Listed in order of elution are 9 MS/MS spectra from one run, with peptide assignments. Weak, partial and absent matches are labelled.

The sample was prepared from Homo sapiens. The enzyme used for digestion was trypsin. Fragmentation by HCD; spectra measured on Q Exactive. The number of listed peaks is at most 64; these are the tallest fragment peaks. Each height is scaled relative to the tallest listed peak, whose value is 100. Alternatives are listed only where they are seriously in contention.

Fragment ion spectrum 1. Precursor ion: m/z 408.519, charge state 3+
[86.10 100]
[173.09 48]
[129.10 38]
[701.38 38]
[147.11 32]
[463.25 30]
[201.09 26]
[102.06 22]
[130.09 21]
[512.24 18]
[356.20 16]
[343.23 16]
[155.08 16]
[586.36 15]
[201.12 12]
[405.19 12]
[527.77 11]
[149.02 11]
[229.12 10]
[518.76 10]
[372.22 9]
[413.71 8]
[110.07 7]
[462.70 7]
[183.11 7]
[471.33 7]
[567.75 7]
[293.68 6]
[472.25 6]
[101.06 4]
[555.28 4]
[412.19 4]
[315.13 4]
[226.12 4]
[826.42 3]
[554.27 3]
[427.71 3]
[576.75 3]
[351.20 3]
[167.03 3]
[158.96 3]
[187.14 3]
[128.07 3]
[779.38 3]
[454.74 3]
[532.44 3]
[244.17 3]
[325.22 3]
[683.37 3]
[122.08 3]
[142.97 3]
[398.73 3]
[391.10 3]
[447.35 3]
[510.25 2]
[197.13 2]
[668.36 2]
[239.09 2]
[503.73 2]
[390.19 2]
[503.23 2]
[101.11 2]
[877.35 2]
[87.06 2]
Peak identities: y(1) 147.11, y(3) 372.22, y(6) 2+ 405.19, y(7) 2+ 462.70, y(8) 2+ 512.24, y(9) 2+ 576.75, b(2) 201.09, y(1)-H2O 129.10, y(1)-NH3 130.09, y(6)-H3PO4 2+ 356.20, y(7)-H3PO4 826.42, y(7)-H3PO4 2+ 413.71, y(8)-H3PO4 2+ 463.25, y(8)-H2O 2+ 503.23, y(8)-NH3 2+ 503.73, y(9)-H3PO4 2+ 527.77, y(9)-H2O 2+ 567.75, a(2) 173.09, immonium N 87.06, immonium K 101.11, immonium E 102.06
Peptide call: AEVDNRS[+79.9663]PQK (0.98)
PTMs: phosphorylation on S7 | Share of listed intensity explained: 48% | Bond coverage: 6 of 9 | Taxon: Homo sapiens | Observed mass: 1222.535 Da

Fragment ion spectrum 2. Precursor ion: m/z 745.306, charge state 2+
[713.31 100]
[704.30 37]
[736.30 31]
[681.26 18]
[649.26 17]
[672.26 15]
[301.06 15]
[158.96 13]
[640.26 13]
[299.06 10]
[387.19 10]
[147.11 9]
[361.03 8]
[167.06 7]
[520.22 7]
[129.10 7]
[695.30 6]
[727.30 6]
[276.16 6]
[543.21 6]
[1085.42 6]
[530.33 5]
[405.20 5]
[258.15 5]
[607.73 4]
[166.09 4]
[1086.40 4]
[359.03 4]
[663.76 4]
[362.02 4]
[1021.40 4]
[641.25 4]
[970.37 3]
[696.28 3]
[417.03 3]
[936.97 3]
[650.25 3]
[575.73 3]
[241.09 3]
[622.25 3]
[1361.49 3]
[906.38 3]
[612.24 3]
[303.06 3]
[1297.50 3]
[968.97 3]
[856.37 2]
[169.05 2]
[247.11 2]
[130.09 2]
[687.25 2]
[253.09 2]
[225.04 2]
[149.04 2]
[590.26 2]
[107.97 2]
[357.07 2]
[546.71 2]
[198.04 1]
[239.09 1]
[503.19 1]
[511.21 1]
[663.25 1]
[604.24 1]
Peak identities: y(1) 147.11, y(2) 276.16, y(3) 405.20, y(4) 520.22, y(10) 2+ 622.25, b(2) 247.11, b(8) 970.37, b(9) 1085.42, b(9) 2+ 543.21, b(10) 2+ 607.73, b(11) 2+ 672.26, y(1)-H2O 129.10, y(1)-NH3 130.09, y(2)-H2O 258.15, y(3)-H2O 387.19, y(4)-NH3 503.19, y(11)-NH3 2+ 687.25, b(8)-CH4SO 906.38, b(11)-H2O 2+ 663.25, parent-CH4SO 2+ 713.31, parent-H2O 2+ 736.30
Peptide call: VM[+15.9949]EEEGLKDEEK + a calcium ion in place of two protons (+37.947 Da) (site open) (0.40)
Observed mass: 1488.597 Da

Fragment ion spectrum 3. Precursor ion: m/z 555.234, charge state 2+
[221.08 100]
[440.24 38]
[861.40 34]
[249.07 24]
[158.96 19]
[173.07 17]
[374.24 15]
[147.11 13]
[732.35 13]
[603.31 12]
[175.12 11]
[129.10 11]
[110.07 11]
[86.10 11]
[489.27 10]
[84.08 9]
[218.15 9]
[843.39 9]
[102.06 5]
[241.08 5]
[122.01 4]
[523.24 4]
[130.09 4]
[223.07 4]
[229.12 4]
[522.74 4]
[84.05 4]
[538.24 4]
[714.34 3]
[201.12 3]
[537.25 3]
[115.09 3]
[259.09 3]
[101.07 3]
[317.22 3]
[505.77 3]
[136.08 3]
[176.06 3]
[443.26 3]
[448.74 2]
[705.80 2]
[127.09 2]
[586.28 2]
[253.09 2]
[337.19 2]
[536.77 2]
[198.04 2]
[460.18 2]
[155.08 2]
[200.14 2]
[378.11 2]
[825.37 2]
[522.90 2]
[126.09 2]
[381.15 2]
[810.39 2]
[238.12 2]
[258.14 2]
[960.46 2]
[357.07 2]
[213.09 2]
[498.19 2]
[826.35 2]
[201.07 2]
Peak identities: y(1) 147.11, y(2) 218.15, y(3) 317.22, y(4) 374.24, y(5) 489.27, y(6) 603.31, y(7) 732.35, y(8) 861.40, y(9) 960.46, b(2) 249.07, b(3) 378.11, y(1)-H2O 129.10, y(1)-NH3 130.09, y(2)-H2O 200.14, y(2)-NH3 201.12, y(6)-NH3 586.28, y(7)-H2O 714.34, y(8)-H2O 843.39, a(1) 122.01, a(2) 221.08, int. VE 229.12, int. EE-H2O 241.08, int. EE 259.09, immonium E-H2O 84.05, immonium K-NH3 84.08, immonium E 102.06
Peptide call: C[+45.9877]VEENN[+0.9840]GVAK (0.99)
PTMs: methylthio (MMTS) blocking on C1 and deamidation on N6 | Share of listed intensity explained: 62% | Bond coverage: 9 of 9 | Taxon: Homo sapiens | Observed mass: 1108.453 Da

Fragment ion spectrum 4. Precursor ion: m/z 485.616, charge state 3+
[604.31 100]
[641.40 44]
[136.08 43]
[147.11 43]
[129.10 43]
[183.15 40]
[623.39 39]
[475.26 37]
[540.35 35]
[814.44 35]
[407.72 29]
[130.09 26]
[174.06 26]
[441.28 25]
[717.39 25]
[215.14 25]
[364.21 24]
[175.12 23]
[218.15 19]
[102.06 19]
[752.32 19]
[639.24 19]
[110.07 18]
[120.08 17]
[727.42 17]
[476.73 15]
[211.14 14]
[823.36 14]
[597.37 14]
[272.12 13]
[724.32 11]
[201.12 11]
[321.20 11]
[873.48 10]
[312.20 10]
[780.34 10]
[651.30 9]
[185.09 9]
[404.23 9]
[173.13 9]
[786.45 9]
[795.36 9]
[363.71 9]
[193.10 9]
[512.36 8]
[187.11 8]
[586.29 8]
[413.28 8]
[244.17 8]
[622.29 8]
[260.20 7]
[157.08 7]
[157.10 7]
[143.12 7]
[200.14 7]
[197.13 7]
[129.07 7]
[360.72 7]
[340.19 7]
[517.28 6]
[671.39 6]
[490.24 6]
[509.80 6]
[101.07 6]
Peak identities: y(1) 175.12, y(3) 404.23, y(4) 475.26, y(5) 604.31, y(6) 717.39, y(7) 814.44, y(7) 2+ 407.72, b(4) 441.28, b(5) 540.35, b(6) 641.40, b(6) 2+ 321.20, y(5)-H2O 586.29, b(6)-H2O 623.39, b(6)-H2O 2+ 312.20, b(7)-H2O 2+ 360.72, a(4) 413.28, a(5) 512.36, int. PIE 340.19, immonium Q 101.07, immonium E 102.06
Peptide call: K[+14.0157]QGIVTPIEAQTR (0.65)
Observed mass: 1453.826 Da

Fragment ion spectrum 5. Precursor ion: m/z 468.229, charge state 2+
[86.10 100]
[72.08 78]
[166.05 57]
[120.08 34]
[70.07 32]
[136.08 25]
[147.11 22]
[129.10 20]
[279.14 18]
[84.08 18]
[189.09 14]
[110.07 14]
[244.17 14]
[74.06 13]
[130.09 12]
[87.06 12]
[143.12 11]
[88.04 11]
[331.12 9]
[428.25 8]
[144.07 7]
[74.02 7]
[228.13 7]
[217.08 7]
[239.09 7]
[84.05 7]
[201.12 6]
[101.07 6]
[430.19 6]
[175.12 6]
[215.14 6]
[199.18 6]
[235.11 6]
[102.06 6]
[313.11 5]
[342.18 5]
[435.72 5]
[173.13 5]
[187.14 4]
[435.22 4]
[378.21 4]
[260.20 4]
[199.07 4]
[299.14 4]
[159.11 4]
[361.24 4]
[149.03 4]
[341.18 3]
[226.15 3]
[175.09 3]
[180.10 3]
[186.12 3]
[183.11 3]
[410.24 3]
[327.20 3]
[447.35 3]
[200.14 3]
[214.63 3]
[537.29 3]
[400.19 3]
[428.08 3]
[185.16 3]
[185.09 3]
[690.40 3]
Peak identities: y(1) 166.05, y(2) 279.14, y(3) 378.21, b(2) 217.08, b(3) 331.12, b(4) 430.19, y(1)-CH4SO 102.06, y(2)-CH4SO 215.14, b(2)-H2O 199.07, b(3)-H2O 313.11, a(1) 88.04, a(2) 189.09, int. VQ-CO 200.14, int. VQ 228.13, int. VQV 327.20, int. NVQ 342.18, immonium V 72.08, immonium T 74.06, immonium Q-NH3 84.05, immonium L/I 86.10, immonium N 87.06, immonium Q 101.07
Peptide call: DTNVQVLM[+15.9949] (0.99)
PTMs: oxidation on M8 | Share of listed intensity explained: 53% | Bond coverage: 6 of 7 | Taxon: Homo sapiens | Observed mass: 934.443 Da

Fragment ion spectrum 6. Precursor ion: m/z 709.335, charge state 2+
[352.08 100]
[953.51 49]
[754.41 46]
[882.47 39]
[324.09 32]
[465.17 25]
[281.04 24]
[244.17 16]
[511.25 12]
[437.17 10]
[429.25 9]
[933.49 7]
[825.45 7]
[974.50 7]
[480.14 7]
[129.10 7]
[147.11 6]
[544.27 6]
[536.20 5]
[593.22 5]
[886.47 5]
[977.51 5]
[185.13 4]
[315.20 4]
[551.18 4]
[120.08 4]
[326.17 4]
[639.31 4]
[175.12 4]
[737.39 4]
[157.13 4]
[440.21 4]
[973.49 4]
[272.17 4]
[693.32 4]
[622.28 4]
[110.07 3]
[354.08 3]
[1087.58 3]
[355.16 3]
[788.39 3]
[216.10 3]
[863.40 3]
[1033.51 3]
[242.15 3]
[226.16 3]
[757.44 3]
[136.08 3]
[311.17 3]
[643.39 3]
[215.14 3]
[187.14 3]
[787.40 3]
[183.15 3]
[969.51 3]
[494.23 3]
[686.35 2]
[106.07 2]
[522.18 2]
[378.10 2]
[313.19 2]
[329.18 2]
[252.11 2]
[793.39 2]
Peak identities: y(1) 147.11, y(2) 244.17, y(3) 315.20, y(4) 429.25, y(5) 544.27, y(7) 754.41, y(8) 825.45, y(9) 882.47, y(10) 953.51, b(2) 281.04, b(3) 352.08, b(4) 465.17, b(5) 536.20, b(6) 593.22, y(1)-H2O 129.10, y(2)-H2O 226.16, y(7)-NH3 737.39, a(3) 324.09, a(4) 437.17, int. AL-CO 157.13, int. AL 185.13, int. LAG 242.15, int. ALAG 313.19, int. PLD 326.17, int. PLDN 440.21, int. PLDNA 511.25
Peptide call: C[+47.9847]EALAGAPLDNAPK (0.85)
PTMs: trioxidation on C1 | Share of listed intensity explained: 77% | Bond coverage: 11 of 13 | Taxon: Homo sapiens | Observed mass: 1416.655 Da

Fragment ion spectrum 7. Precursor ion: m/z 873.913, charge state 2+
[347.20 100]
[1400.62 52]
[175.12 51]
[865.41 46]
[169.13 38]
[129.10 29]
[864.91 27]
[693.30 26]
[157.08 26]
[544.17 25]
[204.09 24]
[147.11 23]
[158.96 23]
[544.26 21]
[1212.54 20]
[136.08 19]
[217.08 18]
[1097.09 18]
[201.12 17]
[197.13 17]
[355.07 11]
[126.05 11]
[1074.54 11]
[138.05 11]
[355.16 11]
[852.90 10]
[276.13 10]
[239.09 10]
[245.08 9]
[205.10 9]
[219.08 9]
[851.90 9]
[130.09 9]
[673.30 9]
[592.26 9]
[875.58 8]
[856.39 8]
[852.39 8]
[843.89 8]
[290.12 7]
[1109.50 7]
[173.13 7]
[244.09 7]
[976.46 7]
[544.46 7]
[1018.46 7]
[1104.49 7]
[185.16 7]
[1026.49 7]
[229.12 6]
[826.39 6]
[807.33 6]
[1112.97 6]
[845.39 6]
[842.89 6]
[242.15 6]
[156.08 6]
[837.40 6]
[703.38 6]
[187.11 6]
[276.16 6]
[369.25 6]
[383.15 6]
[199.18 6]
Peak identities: y(1) 175.12, y(2) 276.16, y(3) 347.20, y(6) 703.38, y(9) 1074.54, y(14) 2+ 845.39, b(2) 205.10, b(3) 276.13, b(6) 673.30, b(12) 1400.62, parent-H2O 2+ 864.91, parent-NH3 2+ 865.41
Peptide call: GFAFVEFSHLQDATR with a sodium ion in place of a proton (+21.982 Da) (unlocalised) (0.90)
Taxon: Homo sapiens | Observed mass: 1745.811 Da

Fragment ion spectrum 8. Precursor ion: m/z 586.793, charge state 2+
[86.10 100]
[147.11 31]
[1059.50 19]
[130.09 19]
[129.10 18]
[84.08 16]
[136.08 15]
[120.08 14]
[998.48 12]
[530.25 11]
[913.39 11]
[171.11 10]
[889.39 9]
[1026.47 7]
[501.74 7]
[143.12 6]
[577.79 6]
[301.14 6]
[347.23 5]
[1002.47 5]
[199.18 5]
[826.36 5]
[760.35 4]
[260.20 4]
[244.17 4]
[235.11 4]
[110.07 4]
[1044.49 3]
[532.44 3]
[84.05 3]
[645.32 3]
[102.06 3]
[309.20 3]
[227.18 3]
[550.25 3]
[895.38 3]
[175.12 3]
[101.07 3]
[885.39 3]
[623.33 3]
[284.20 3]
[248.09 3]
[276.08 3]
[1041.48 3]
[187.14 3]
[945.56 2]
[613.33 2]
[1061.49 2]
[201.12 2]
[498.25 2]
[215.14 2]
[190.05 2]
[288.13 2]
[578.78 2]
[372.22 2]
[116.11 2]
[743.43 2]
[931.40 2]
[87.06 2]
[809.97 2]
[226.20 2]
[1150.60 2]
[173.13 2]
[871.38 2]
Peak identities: y(1) 147.11, y(2) 260.20, y(3) 347.23, y(5) 623.33, y(6) 760.35, y(7) 889.39, y(8) 1002.47, y(8) 2+ 501.74, y(9) 1059.50, y(9) 2+ 530.25, b(2) 171.11, b(3) 284.20, b(5) 550.25, b(7) 826.36, b(8) 913.39, b(9) 1026.47, y(1)-H2O 129.10, y(1)-NH3 130.09, y(7)-H2O 871.38, y(9)-H2O 1041.48, b(8)-H2O 895.38, a(2) 143.12, a(9) 998.48, parent-H2O 2+ 577.79, int. SL-CO 173.13, int. SL 201.12, immonium E-H2O 84.05, immonium K-NH3 84.08, immonium L/I 86.10, immonium E 102.06, immonium F 120.08
Peptide call: LGLEDFESLK, carrying a sodium ion in place of a proton (+21.982 Da) at an undetermined site (0.90)
Taxon: Homo sapiens | Observed mass: 1171.571 Da

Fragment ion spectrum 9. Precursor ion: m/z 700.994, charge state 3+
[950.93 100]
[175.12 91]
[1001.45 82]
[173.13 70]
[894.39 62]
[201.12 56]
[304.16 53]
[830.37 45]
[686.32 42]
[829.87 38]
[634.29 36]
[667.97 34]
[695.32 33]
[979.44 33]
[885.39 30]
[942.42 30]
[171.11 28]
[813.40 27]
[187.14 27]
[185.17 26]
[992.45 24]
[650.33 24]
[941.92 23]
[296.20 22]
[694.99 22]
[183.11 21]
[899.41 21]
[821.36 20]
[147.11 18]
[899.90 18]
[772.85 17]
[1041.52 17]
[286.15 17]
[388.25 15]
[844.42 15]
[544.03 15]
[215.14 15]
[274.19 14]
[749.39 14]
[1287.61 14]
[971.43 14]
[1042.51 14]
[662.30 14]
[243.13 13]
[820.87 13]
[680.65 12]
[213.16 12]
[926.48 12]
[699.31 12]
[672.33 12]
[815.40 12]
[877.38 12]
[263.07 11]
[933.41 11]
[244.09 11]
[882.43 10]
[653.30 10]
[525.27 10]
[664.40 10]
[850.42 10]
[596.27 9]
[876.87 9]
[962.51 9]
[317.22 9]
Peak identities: none made
Peptide call: no peptide assigned
Observed mass: 2099.960 Da